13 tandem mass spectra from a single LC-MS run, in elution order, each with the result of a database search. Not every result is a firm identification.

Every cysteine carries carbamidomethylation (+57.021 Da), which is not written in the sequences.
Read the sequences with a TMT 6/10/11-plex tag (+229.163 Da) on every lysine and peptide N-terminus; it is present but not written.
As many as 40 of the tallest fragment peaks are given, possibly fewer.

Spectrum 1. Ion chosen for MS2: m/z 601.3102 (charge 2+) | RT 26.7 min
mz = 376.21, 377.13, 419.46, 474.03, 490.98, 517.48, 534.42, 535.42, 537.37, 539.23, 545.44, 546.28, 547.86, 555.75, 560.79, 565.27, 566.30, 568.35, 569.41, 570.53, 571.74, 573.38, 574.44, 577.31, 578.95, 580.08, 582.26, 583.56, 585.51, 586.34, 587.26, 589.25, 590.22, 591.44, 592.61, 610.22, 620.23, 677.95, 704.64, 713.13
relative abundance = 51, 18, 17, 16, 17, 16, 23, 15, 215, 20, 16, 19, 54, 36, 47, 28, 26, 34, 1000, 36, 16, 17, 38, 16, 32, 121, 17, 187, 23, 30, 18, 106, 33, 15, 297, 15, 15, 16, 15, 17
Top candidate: unknown

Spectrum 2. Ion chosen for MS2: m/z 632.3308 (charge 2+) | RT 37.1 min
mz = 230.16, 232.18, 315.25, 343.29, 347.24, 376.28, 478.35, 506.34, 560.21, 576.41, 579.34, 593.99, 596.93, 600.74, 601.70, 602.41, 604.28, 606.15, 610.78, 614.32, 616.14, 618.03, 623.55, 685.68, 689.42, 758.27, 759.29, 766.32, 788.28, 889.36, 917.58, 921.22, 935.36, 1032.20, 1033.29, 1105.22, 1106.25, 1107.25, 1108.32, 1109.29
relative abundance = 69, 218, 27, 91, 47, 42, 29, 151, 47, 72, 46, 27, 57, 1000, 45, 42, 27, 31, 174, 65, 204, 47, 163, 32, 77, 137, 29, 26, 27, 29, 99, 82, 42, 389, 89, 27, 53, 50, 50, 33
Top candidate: none found

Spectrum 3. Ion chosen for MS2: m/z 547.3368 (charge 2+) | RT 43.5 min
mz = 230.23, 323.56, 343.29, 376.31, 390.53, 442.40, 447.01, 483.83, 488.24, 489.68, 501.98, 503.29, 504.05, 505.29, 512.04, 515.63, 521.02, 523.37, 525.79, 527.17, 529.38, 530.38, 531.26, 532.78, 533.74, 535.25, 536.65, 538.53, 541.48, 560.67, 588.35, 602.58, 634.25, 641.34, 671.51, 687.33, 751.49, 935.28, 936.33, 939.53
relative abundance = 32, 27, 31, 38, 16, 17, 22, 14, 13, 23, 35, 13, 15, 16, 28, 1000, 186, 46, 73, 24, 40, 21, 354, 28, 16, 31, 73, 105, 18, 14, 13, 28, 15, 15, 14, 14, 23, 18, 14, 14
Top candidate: none found

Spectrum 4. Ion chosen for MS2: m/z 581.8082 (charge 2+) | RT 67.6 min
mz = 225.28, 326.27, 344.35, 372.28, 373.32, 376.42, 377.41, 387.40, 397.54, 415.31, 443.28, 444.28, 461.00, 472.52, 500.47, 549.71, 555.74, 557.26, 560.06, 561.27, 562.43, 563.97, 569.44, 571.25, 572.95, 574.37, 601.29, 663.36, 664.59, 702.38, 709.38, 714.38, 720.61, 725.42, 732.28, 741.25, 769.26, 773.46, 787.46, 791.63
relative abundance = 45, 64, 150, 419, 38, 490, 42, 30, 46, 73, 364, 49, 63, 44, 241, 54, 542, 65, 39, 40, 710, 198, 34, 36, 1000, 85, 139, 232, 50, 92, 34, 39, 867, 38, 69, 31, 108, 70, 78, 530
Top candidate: no confident match

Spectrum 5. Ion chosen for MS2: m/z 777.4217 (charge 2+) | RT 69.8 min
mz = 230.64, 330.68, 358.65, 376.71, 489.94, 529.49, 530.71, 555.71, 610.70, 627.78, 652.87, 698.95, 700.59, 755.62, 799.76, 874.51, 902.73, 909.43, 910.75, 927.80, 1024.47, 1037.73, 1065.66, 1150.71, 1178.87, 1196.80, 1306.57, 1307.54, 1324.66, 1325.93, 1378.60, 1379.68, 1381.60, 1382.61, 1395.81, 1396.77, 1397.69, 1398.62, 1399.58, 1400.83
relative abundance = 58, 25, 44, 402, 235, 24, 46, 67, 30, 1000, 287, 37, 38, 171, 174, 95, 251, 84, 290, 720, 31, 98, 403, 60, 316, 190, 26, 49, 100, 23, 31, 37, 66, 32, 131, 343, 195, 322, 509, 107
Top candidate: no confident match

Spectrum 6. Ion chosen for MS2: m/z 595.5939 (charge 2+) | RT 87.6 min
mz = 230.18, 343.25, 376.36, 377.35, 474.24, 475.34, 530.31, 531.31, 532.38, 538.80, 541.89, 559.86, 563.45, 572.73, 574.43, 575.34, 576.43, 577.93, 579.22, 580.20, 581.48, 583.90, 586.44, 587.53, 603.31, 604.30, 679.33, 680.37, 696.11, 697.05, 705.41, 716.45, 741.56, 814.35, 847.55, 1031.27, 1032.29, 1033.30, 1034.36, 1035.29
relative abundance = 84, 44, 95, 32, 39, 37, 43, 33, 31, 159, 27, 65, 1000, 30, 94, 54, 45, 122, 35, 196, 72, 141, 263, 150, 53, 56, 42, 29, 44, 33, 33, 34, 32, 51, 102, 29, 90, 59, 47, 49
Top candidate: not identified

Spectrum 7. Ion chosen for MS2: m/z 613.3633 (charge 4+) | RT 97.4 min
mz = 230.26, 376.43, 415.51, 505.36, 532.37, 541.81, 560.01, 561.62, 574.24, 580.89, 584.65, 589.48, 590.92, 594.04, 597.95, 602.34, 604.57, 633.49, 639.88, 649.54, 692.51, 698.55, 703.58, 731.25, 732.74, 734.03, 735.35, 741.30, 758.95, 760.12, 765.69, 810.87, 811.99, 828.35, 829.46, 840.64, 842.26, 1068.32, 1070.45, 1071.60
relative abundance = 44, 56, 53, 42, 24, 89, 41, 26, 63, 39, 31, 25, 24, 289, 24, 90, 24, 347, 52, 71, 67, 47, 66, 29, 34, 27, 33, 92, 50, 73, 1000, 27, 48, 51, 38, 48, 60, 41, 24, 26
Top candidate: RTPDMIQQPRAPLVLEK
Estimated confidence: 40%
Not ruled out: LKECCDKPLLEK picked at isotope +1, 5%
The fragments do not clearly separate these candidates.
Ions assigned (best match): 376.43 [y1]; 505.36 [y2]; 1071.60 [b7]

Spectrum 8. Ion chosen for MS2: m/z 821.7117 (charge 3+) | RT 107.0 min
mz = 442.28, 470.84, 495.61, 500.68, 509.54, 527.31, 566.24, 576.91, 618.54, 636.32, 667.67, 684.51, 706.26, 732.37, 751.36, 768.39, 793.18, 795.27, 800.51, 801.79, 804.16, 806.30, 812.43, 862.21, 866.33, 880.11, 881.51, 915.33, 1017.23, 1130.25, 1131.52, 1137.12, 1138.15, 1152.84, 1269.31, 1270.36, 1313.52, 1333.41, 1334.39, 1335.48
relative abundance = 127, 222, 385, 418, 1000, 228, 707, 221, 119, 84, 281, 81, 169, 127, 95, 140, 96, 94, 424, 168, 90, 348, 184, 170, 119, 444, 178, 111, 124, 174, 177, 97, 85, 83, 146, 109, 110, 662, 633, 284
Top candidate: EMTDSSHIPVSDMVM(ox)YGYR
Estimated confidence: 50%
Not ruled out: EMTDSSHIPVSDM(ox)VMYGYR, 40%
Same sequence; the site is what is uncertain.
Ions assigned (best match): 804.16 [y6]; 1137.12 [y9]; 618.54 [y10^2+]; 1333.41 [y11]; 667.67 [y11^2+]; 706.26 [b4]; 793.18 [b5]; 1017.23 [b7]; 509.54 [b7^2+]; 1130.25 [b8]; 566.24 [b8^2+]; 862.21 [b6-H2O]; 880.11 [b6 or b14^2+]; 1138.15 [y9 M+1]; 1334.39 [y11 M+1]

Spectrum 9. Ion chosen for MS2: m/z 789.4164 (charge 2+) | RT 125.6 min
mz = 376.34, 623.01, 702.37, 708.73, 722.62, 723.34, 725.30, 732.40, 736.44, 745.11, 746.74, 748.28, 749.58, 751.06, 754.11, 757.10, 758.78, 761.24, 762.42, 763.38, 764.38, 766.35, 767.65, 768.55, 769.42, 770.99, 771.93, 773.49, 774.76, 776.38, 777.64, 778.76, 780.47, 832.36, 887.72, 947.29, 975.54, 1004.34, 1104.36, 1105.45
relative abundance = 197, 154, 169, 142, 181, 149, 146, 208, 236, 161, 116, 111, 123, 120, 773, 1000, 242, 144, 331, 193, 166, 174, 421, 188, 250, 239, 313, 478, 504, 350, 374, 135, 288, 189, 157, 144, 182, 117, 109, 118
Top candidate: unknown

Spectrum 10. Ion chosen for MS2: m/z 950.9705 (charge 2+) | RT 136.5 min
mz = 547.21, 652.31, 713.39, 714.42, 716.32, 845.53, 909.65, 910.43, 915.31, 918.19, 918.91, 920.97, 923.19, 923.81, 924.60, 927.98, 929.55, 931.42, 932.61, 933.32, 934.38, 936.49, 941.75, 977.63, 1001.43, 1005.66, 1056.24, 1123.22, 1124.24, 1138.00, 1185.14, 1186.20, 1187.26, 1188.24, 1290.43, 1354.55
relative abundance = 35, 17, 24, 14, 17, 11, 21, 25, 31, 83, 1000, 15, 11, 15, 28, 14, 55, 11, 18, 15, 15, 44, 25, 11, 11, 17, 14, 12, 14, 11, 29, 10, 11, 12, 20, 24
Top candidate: DSDFSFQEPIM(ox)ALR
Estimated confidence: 90%
Mods: oxidation on M11 | Intensity explained: 9% | Backbone bonds with an ion: 2 of 13
Ions assigned: 1354.55 [y11]; 547.21 [b3]; 1185.14 [b8]; 910.43 [b6-H2O]; 941.75 [precursor-H2O^2+]; 1186.20 [b8 M+1]

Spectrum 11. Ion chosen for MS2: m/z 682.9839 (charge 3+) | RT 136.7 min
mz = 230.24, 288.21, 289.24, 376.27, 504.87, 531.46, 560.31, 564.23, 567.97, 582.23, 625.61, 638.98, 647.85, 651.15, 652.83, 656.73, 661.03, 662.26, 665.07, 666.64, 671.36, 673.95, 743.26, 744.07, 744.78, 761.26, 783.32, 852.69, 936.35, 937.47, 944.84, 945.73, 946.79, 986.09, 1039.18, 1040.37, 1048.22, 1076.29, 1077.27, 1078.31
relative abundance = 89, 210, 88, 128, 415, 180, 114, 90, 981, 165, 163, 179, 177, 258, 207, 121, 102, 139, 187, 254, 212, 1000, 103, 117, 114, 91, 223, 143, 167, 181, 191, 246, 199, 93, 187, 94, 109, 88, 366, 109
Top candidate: unidentified

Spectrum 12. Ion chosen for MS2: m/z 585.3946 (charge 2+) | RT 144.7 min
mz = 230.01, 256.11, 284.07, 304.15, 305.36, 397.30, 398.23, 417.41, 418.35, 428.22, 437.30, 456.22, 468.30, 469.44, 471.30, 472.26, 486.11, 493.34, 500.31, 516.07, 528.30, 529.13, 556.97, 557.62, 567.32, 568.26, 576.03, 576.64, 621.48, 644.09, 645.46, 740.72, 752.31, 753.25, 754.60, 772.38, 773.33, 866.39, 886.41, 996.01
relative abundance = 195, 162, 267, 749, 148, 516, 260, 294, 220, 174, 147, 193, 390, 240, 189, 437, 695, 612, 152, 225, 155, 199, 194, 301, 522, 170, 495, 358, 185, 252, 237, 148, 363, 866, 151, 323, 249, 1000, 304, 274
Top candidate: no peptide assigned

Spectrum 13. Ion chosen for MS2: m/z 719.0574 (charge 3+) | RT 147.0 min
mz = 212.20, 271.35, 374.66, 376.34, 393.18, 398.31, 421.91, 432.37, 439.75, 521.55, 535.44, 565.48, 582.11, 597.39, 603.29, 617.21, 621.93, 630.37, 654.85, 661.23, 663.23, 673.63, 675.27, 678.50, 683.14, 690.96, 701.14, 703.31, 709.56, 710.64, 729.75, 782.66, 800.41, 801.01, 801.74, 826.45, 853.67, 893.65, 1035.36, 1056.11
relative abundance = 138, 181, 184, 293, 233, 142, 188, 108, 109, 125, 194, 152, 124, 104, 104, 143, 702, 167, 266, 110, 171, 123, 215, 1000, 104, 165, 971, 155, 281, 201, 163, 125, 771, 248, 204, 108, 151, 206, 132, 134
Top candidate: unknown

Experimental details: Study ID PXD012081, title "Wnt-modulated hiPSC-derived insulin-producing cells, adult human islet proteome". The sample was sourced from Homo sapiens. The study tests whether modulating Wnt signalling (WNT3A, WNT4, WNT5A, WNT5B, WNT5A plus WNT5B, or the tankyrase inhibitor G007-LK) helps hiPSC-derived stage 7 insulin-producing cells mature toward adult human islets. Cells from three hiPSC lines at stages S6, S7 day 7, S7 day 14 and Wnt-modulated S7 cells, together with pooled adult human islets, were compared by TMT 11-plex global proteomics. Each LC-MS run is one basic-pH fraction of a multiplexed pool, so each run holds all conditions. Sample details: run type: fraction series; material: hiPSC-derived pancreatic endocrine cells and adult pancreatic islets (mixed in TMT pool); extract: basic pH reversed-phase peptide fraction. The proteins were cleaved with trypsin. Mass spectrometer: Orbitrap Fusion. Fragmentation method: CID. Fragment tolerance: 0.5 m/z.